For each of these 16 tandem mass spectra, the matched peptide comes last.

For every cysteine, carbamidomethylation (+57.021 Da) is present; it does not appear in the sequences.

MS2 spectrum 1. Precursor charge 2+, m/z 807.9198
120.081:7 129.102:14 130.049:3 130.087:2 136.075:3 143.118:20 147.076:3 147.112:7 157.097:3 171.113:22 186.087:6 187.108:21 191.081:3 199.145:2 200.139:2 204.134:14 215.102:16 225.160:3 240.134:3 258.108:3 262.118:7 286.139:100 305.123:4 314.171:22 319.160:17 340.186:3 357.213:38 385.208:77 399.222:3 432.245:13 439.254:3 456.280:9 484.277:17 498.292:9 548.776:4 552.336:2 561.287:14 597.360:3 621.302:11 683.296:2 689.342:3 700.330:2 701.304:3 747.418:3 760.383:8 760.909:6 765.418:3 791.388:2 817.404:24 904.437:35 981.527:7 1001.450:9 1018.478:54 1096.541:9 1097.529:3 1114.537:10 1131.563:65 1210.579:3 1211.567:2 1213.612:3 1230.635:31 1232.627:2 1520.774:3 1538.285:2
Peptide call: AVDVVLNSGAQELDGK, 99%
Calculated monoisotopic mass: 1613.8261 Da
From protein: RRM domain-containing protein (NEMVEDRAFT_v1g108947, A7S8S5)
Residues the ladder does not order: A1-V2
Peak assignments:
y1-H2O 129.102
y1-NH3 130.087
a2 143.118
y1 147.112
b2 171.113
y2-NH3 187.108
int. VV 199.145
y2 204.134
int. VD 215.102
int. QE 258.108
b3 286.139
int. VDV 314.171
y3 319.160
a4 357.213
b4 385.208
y4 432.245
a5 456.280
b5 484.277
y5 561.287
b6 597.360
y6 689.342
y7 760.383
y8 817.404
y9 904.437
y10-NH3 1001.450
y10 1018.478
y11-NH3 1114.537
y11 1131.563
y12-NH3 1213.612
y12 1230.635

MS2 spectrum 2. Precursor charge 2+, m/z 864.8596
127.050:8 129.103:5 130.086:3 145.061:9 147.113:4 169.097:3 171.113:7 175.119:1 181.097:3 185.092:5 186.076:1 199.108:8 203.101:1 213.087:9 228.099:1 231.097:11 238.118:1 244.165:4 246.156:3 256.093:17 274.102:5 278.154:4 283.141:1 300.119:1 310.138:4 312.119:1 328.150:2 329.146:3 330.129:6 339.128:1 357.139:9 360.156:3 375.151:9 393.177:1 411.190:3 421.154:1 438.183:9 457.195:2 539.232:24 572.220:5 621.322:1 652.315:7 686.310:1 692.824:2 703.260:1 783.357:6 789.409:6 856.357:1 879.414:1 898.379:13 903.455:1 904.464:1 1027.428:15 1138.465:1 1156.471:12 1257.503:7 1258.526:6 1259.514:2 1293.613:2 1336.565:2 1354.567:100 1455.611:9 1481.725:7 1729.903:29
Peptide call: GSETPTEEDMITCMK, 99%
Calculated monoisotopic mass: 1727.7052 Da
From protein: (S)-3-amino-2-methylpropionate transaminase (NEMVEDRAFT_v1g227385, A7SPT6)
Residues the ladder does not order: G1-S2
Peak assignments:
b2-H2O 127.050
y1-H2O 129.103
y1-NH3 130.086
b2 145.061
y1 147.113
int. TP-CO 171.113
int. TP-H2O 181.097
int. TP 199.108
int. ET-CO 203.101
int. ET-H2O 213.087
int. ET 231.097
b3-H2O 256.093
b3 274.102
y2 278.154
int. ETP-H2O 310.138
int. ETP 328.150
b4-H2O 357.139
int. DMI 360.156
b4 375.151
y3-NH3 421.154
y3 438.183
int. PTEE 457.195
y4 539.232
int. PTEED 572.220
y5 652.315
int. PTEEDM 703.260
y6 783.357
precursor-NH3²⁺ 856.357
y7 898.379
y8 1027.428
y9-H2O 1138.465
y9 1156.471
y10 1257.503
y11-H2O 1336.565
y11 1354.567
y12 1455.611

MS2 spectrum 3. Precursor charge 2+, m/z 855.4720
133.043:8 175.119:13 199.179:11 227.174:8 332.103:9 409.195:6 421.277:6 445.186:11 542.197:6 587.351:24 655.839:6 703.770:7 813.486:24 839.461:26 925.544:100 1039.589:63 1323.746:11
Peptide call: LLCGNLNPLQGELIR, 90%
Calculated monoisotopic mass: 1708.9294 Da
From protein: ATP-binding cassette sub-family F member 1 (NEMVEDRAFT_v1g172449, A7SNE4)
Residues the ladder does not order: G4-L6, P8-Q10, G11-I14
Peak assignments:
imm C(cam) 133.043
y1 175.119
a2 199.179
b2 227.174
int. CGN 332.103
int. LCGN 445.186
y5 587.351
y8 925.544
y9 1039.589
y12 1323.746

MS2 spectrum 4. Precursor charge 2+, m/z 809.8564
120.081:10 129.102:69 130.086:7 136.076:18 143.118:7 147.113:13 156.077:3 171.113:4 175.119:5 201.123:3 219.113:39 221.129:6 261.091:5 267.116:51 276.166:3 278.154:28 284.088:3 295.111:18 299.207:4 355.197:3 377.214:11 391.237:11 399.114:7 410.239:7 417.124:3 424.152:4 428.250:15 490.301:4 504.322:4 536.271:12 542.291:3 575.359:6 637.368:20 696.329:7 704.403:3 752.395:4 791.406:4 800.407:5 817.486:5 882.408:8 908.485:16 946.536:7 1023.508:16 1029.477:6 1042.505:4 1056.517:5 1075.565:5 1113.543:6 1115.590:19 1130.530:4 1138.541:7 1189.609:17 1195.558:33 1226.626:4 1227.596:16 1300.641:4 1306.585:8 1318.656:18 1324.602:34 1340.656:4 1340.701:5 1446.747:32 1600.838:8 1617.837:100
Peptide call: YMEGDDVGDFITTR, 99%
Calculated monoisotopic mass: 1617.6981 Da
Residues the ladder does not order: Y1-M2, V7-G8
Peak assignments:
imm F 120.081
imm Y 136.076
y1 175.119
a2 267.116
y2 276.166
b2 295.111
y3 377.214
int. EGDD 417.124
b3 424.152
y4 490.301
y5 637.368
y6 752.395
y7-H2O 791.406
y8 908.485
y9 1023.508
y10 1138.541
y11 1195.558
y12-H2O 1306.585
y12 1324.602

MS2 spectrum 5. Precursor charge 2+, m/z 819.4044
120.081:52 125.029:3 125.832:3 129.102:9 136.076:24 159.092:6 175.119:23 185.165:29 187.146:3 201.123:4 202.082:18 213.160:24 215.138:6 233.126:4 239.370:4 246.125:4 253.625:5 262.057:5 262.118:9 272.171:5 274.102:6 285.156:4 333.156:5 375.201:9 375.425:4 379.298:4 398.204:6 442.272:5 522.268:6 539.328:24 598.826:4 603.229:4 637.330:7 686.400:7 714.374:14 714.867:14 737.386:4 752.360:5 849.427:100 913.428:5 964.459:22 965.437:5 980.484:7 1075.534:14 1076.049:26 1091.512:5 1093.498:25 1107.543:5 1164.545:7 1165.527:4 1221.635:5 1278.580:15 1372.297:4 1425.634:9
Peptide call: VLFNAEDPMVFAER, 99%
Calculated monoisotopic mass: 1636.7919 Da
From protein: Dynein heavy chain 1, axonemal (NEMVEDRAFT_v1g60046, A7S0X9)
Residues the ladder does not order: V1-L2, P8-V10, A12-E13
Peak assignments:
imm F 120.081
y1 175.119
a2 185.165
b2 213.160
int. FN 262.118
int. FNA 333.156
y3 375.201
y4 522.268
y7 849.427
y8 964.459
y9 1093.498
y10 1164.545
y11 1278.580
y12 1425.634

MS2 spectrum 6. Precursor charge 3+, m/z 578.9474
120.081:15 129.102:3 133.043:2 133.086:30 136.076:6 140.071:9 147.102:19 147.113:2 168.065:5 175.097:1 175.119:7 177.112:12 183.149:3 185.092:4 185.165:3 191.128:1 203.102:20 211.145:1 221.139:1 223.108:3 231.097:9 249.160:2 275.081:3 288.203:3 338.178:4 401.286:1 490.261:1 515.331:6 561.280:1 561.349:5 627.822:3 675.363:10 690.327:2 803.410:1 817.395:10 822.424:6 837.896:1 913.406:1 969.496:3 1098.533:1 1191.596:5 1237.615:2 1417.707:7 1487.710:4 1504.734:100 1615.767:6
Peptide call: TESYREFFCNLLR, 99%
Calculated monoisotopic mass: 1733.8195 Da
From protein: Glycine N-methyltransferase (NEMVEDRAFT_v1g173936, A7SSQ7)
Residues the ladder does not order: none
Peak assignments:
imm F 120.081
imm C(cam) 133.043
imm Y 136.076
y1 175.119
a2 203.102
b2 231.097
int. CN 275.081
y2 288.203
y5²⁺ 338.178
y3 401.286
y4 515.331
y9²⁺ 627.822
y5 675.363
y12²⁺ 817.395
y6 822.424
b7 913.406
y7 969.496
y8 1098.533
y9-NH3 1237.615
y10 1417.707
y11-NH3 1487.710
y11 1504.734
y12-H2O 1615.767

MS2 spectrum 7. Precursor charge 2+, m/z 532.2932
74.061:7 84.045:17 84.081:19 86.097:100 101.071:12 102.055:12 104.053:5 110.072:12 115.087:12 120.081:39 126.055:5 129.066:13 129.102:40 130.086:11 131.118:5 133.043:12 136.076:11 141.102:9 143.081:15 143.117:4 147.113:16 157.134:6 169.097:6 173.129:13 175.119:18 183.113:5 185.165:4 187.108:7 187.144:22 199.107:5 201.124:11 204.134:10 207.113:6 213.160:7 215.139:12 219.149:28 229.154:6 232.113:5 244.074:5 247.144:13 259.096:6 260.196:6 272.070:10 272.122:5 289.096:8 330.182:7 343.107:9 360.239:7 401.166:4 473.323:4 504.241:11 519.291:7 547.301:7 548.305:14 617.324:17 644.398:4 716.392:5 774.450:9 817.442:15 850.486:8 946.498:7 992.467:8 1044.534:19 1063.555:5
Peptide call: VFTVIANDGK, 99%
Calculated monoisotopic mass: 1062.5710 Da
Residues the ladder does not order: V1-F2, A6-D8
Peak assignments:
imm T 74.061
imm K-NH3 84.081
imm L/I 86.097
imm F 120.081
y1-H2O 129.102
y1-NH3 130.086
y1 147.113
y2-NH3 187.108
y2 204.134
a2 219.149
b2 247.144
b3-H2O 330.182
y5 504.241
y6 617.324
y7 716.392
y8 817.442
y9-H2O 946.498

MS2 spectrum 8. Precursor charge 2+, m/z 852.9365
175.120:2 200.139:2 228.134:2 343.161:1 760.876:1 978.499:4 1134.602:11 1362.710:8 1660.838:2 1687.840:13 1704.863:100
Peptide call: NLDIDRPTYTNLNR, 90%
Calculated monoisotopic mass: 1703.8591 Da
From protein: Tubulin alpha chain (NEMVEDRAFT_v1g228829, A7RVD9)
Residues the ladder does not order: N1-L2, I4-D5, P7-N13
Peak assignments:
y1 175.120
a2 200.139
b2 228.134
b3 343.161
y8 978.499
y9 1134.602
y11 1362.710
precursor 1704.863

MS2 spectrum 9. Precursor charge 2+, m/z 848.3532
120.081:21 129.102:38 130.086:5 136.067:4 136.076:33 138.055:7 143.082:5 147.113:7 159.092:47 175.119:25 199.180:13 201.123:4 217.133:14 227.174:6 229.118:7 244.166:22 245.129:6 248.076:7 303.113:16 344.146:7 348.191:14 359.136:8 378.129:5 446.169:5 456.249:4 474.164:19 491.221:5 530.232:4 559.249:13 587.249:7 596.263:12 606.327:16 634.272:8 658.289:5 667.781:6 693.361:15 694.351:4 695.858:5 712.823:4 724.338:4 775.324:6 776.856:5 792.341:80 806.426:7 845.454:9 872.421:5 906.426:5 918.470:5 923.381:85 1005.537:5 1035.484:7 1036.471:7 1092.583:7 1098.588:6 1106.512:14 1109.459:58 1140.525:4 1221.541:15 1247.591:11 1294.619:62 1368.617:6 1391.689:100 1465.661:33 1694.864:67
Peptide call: IDDGWWMGTCNGQR, 99%
Calculated monoisotopic mass: 1694.6930 Da
From protein: SH3 domain-containing protein (NEMVEDRAFT_v1g79346, A7RF47)
Residues the ladder does not order: I1-D2, G4-W5, G8-T9, C10-Q13
Peak assignments:
imm W 159.092
y1 175.119
a2 201.123
b2 229.118
b3 344.146
int. DGW 359.136
int. DDGW 474.164
a5 559.249
b5 587.249
y5 634.272
y11-H2O²⁺ 667.781
y7 792.341
y8 923.381
y9 1109.459

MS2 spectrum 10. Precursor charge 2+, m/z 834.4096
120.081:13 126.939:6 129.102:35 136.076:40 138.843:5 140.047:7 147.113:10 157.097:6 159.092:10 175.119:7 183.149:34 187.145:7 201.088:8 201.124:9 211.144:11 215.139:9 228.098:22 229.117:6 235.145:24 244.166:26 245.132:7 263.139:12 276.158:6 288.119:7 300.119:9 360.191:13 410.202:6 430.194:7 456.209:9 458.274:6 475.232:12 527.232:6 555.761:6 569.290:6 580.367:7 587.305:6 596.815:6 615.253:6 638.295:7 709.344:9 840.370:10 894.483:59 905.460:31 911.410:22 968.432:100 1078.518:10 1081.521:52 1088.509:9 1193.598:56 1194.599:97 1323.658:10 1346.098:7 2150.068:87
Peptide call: TGSVELLGAMAYCAPK, 99%
Calculated monoisotopic mass: 1666.8059 Da
From protein: TOG domain-containing protein (NEMVEDRAFT_v1g168356, A7SAH1)
Residues the ladder does not order: T1-V4, C13-A14
Peak assignments:
y1-H2O 129.102
imm Y 136.076
y1 147.113
int. VE-CO 201.124
b3-H2O 228.098
int. VE 229.117
y2 244.166
y8²⁺ 456.209
y4 475.232
b6-H2O 569.290
b6 587.305
y5 638.295
y6 709.344
y7 840.370
y8 911.410
y9 968.432
y10 1081.521
b12 1193.598
y11 1194.599
y12 1323.658

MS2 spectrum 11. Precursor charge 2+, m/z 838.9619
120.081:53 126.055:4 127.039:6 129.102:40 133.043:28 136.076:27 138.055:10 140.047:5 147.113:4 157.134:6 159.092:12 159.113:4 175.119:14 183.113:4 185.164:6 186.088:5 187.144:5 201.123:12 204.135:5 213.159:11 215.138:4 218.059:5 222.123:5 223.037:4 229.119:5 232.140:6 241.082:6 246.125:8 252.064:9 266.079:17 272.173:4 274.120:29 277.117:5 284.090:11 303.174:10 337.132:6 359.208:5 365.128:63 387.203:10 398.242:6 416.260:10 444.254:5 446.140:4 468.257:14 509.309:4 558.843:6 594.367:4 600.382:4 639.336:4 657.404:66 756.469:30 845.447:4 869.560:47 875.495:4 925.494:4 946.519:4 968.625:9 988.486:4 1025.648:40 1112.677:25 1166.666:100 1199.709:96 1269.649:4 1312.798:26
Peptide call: FGCISSGVLVGALLAGR, 99%
Calculated monoisotopic mass: 1675.9080 Da
From protein: MICOS complex subunit (NEMVEDRAFT_v1g210155, A7SCI9)
Residues the ladder does not order: F1-C3, A12-L13
Peak assignments:
imm F 120.081
imm C(cam) 133.043
y1 175.119
int. IS-H2O 183.113
int. VL-CO 185.164
int. IS 201.123
int. VL 213.159
int. GC 218.059
y2 232.140
int. CI-CO 246.125
int. CI 274.120
y3 303.174
a3 337.132
b3 365.128
y4 416.260
y6 600.382
y7 657.404
y8 756.469
y9 869.560
y10 968.625
y11 1025.648
y12 1112.677
y13 1199.709
y14 1312.798

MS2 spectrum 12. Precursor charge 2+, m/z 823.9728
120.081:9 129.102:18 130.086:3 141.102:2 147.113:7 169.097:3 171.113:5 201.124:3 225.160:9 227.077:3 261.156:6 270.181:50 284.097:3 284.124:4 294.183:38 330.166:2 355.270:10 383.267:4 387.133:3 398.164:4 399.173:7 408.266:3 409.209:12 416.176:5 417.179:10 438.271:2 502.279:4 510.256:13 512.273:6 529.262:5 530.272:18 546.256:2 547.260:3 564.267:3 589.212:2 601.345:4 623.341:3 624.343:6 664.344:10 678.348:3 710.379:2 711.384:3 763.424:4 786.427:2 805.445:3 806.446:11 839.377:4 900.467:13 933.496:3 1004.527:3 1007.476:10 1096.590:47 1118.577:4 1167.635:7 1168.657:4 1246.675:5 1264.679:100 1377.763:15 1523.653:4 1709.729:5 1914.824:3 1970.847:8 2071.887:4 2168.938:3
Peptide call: LGVLPAPVHVGQFANK, 99%
Calculated monoisotopic mass: 1645.9304 Da
From protein: ribose-phosphate diphosphokinase (NEMVEDRAFT_v1g238966, A7RKP7)
Residues the ladder does not order: L1-G2, P7-V8, H9-V10, G11-A14
Peak assignments:
imm F 120.081
y1-H2O 129.102
y1-NH3 130.086
int. PA-CO 141.102
y1 147.113
int. PA 169.097
b2 171.113
y2 261.156
b3 270.181
a4 355.270
b4 383.267
int. PAPVH 502.279
int. PAPVHV 601.345
y6 664.344
y8 900.467
y10 1096.590
y11 1167.635
y12 1264.679
y13 1377.763

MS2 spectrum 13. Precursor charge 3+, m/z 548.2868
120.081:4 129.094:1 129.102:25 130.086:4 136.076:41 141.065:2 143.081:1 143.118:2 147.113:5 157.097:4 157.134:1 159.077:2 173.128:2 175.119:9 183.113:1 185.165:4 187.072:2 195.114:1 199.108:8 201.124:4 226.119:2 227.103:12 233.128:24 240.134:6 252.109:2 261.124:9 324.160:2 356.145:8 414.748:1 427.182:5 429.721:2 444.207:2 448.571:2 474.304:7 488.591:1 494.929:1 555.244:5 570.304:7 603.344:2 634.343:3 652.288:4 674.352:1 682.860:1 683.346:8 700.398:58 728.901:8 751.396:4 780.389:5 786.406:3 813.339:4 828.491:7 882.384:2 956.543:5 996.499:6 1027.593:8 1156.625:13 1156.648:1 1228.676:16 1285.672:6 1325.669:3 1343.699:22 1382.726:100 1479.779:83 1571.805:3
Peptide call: YPPEEAQKPESVIR, 99%
Calculated monoisotopic mass: 1641.8362 Da
From protein: Neurexin-4 (NEMVEDRAFT_v1g240263, A7RRW5)
Residues the ladder does not order: S11-I13
Peak assignments:
imm Y 136.076
y1 175.119
int. PP 195.114
int. PE-CO 199.108
int. PE 227.103
a2 233.128
b2 261.124
int. PEE 356.145
y7²⁺ 414.748
int. PEEA 427.182
y4 474.304
int. PEEAQ 555.244
y10-NH3²⁺ 570.304
y5 603.344
y11-H2O²⁺ 634.343
int. PPEEAQ 652.288
y12-H2O²⁺ 682.860
y12-NH3²⁺ 683.346
y6 700.398
y7 828.491
y8 956.543
y9 1027.593
y10 1156.625
y11 1285.672
y12 1382.726
y13 1479.779

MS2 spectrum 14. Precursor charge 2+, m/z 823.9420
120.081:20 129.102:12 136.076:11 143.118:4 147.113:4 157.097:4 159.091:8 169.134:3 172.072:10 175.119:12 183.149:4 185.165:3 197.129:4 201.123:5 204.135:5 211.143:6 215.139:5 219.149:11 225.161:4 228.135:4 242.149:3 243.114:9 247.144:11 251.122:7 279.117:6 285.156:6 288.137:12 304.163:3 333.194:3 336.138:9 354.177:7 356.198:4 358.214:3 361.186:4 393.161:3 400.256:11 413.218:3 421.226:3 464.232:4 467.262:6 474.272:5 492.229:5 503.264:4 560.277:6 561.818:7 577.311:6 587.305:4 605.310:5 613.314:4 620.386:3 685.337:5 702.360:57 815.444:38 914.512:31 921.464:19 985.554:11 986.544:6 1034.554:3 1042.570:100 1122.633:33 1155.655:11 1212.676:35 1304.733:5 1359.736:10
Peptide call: GVMFGIGAVLPGMLER, 99%
Calculated monoisotopic mass: 1645.8684 Da
From protein: NADP-dependent 3-hydroxy acid dehydrogenase YdfG (NEMVEDRAFT_v1g53219, A7SXC4)
Residues the ladder does not order: G1-V2, G12-L14
Peak assignments:
imm F 120.081
a2 129.102
b2 157.097
y1 175.119
int. LP-CO 183.149
int. LP 211.143
int. GIG 228.135
int. IGA 242.149
int. MF-CO 251.122
int. MF 279.117
b3 288.137
y2 304.163
int. MFG 336.138
a5 464.232
b5 492.229
b6-H2O 587.305
b6 605.310
y6-NH3 685.337
y6 702.360
y7 815.444
y8 914.512
y9 985.554
b11 1042.570
y11 1155.655
y12 1212.676
y13 1359.736

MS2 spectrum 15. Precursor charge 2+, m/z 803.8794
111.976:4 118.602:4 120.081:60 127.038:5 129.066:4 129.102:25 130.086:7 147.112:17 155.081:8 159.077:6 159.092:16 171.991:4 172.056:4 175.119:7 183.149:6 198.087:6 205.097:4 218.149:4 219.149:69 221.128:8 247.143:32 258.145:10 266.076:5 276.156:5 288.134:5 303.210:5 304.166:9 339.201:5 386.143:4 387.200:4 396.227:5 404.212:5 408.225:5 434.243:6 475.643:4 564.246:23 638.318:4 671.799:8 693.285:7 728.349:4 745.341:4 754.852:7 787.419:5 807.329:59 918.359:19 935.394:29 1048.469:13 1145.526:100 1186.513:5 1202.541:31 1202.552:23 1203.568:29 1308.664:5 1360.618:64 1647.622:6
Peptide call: VFGTGPLQNECQEK, 99%
Calculated monoisotopic mass: 1605.7457 Da
From protein: Integrin beta (NEMVEDRAFT_v1g123281, A7SM23)
Residues the ladder does not order: V1-F2
Peak assignments:
imm F 120.081
y1-H2O 129.102
y1-NH3 130.086
y1 147.112
int. GP 155.081
int. GT 159.077
int. FG 205.097
a2 219.149
b2 247.143
y2-H2O 258.145
y2 276.156
b3 304.166
int. PLQ 339.201
b4-H2O 387.200
int. GPLQ 396.227
y3 404.212
y4 564.246
y12-H2O²⁺ 671.799
y5 693.285
y13-H2O²⁺ 745.341
y6 807.329
y7-NH3 918.359
y7 935.394
y8 1048.469
y9 1145.526
b11-NH3 1186.513
y10 1202.552
y12 1360.618

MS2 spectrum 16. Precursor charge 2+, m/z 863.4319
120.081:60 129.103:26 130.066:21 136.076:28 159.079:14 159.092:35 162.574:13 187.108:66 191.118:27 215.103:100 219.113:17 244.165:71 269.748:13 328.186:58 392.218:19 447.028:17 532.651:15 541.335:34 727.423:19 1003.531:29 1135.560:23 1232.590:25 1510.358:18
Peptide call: DVLYTMFEWPSLPK, 90%
Calculated monoisotopic mass: 1724.8484 Da
From protein: Cell division control protein 6 homolog (NEMVEDRAFT_v1g80906, A7RGA8)
Residues the ladder does not order: D1-V2, Y4-M6, F7-E8, P10-L12, P13-K14
Peak assignments:
imm F 120.081
y1-H2O 129.103
imm Y 136.076
imm W 159.092
a2 187.108
b2 215.103
y2 244.165
b3 328.186
y5 541.335
y6 727.423
y8 1003.531

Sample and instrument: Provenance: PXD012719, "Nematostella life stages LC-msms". The sample under study is from Nematostella vectensis. The digestion used trypsin. MS used: Q Exactive. Fragments with a clear isotope pattern were recalculated as singly charged ions.